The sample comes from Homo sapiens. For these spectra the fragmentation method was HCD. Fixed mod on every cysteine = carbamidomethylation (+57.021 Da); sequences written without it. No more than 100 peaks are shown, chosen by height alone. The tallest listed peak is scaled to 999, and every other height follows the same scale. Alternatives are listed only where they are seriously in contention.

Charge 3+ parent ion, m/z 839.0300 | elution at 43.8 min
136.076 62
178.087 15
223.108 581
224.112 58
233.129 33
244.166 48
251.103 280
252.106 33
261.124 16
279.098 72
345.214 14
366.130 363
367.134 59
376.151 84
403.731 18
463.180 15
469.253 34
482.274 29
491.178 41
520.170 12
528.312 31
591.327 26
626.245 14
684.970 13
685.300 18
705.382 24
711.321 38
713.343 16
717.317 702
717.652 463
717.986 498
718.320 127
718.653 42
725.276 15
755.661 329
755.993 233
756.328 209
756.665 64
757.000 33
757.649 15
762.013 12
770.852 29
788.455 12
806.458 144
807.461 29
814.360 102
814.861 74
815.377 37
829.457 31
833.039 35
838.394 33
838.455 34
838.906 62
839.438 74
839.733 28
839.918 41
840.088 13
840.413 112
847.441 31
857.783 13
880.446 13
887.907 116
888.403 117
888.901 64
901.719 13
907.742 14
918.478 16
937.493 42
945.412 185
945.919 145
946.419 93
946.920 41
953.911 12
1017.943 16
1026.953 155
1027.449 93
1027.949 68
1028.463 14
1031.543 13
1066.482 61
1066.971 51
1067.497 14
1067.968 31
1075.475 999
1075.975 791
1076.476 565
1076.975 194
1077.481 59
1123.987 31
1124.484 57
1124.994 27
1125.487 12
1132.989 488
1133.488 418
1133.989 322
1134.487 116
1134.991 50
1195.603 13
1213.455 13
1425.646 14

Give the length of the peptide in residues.
It has 21 residues.

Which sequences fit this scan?
SYDPYDFSDTEEEMPQVHTPK - 0.90

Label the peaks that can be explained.
ion	m/z
y2	244.166
y3	345.214
y4	482.274
y7	806.458
y7²⁺	403.731
y8	937.493
y8²⁺	469.253
y12²⁺	713.343
y13²⁺	770.852
y14²⁺	814.360
y15²⁺	887.907
y16²⁺	945.412
y17²⁺	1026.953
y18²⁺	1075.475
y18³⁺	717.317
y19²⁺	1132.989
y19³⁺	755.661
b2	251.103
b3	366.130
b4	463.180
b5	626.245
y4-NH3²⁺	233.129
y7-H2O	788.455
y17-H2O²⁺	1017.943
y18-H2O²⁺	1066.482
y19-H2O²⁺	1123.987
y19-NH3²⁺	1124.484
a2	223.108
int PY	261.124
int YD	279.098
int YDP	376.151
int DPYD	491.178
int PYDFSD	725.276
imm Y	136.076
a2 M+1	224.112
b2 M+1	252.106
b3 M+1	367.134
y18³⁺ M+1	717.652
y18³⁺ M+2	717.986
y18³⁺ M+3	718.320
y19³⁺ M+1	755.993
y19³⁺ M+2	756.328
y19³⁺ M+3	756.665
y7 M+1	807.461
y14²⁺ M+1	814.861
y15²⁺ M+1	888.403
y15²⁺ M+2	888.901
y16²⁺ M+1	945.919
y16²⁺ M+2	946.419
y16²⁺ M+3	946.920
y17²⁺ M+1	1027.449
y17²⁺ M+2	1027.949
y18²⁺ M+1	1075.975
y18²⁺ M+2	1076.476
y18²⁺ M+3	1076.975
y19-NH3²⁺ M+1	1124.994
y19-NH3²⁺ M+2	1125.487
y19²⁺ M+1	1133.488
y19²⁺ M+2	1133.989
y19²⁺ M+3	1134.487